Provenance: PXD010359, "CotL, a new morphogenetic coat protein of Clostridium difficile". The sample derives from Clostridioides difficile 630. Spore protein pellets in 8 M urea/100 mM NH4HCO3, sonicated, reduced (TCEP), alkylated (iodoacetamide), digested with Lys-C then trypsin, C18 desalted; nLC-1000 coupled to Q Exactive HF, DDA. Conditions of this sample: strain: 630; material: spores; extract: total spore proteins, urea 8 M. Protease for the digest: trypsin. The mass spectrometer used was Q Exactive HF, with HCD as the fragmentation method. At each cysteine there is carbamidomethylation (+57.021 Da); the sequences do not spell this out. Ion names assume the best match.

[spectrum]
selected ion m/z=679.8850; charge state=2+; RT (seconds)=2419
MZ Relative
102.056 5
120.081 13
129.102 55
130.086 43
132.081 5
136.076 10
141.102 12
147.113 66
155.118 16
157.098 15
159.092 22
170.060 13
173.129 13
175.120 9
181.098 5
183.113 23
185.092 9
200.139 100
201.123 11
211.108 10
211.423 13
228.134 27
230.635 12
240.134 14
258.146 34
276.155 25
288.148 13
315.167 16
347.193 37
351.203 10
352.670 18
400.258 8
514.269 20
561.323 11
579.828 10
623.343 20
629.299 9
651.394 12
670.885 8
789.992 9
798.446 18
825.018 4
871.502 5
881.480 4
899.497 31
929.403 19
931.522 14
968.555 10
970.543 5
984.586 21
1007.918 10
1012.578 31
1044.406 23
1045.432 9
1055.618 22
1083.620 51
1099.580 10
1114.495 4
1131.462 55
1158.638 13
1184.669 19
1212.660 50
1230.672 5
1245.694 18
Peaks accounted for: 147.113: y1 +K, 276.155: y2 +E, 347.193: y3 +A, 561.323: y5 +TI, 931.522: y8 +VRD, 1158.638: y10 +NI, 579.828: y10 2+, 1245.694: y11 +S, 623.343: y11 2+, 201.123: b2 +IS, 315.167: b3 +N, 798.446: b7, 899.497: b8 +T, 1012.578: b9 +I, 1083.620: b10 +A, 1212.660: b11 +E, 129.102: y1-H2O, 130.086: y1-NH3, 258.146: y2-H2O, 183.113: b2-H2O, 881.480: b8-H2O, 173.129: a2, 871.502: a8, 984.586: a9, 1055.618: a10, 1184.669: a11, 670.885: p-H2O 2+, 200.139: int. NI-CO, 228.134: int. NI, 102.056: E immonium
Match: ISNIVRDTIAEK (0.99)
Modified residues: none | Explained intensity: 65% | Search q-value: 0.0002 | Order not shown by the fragments: V5-D7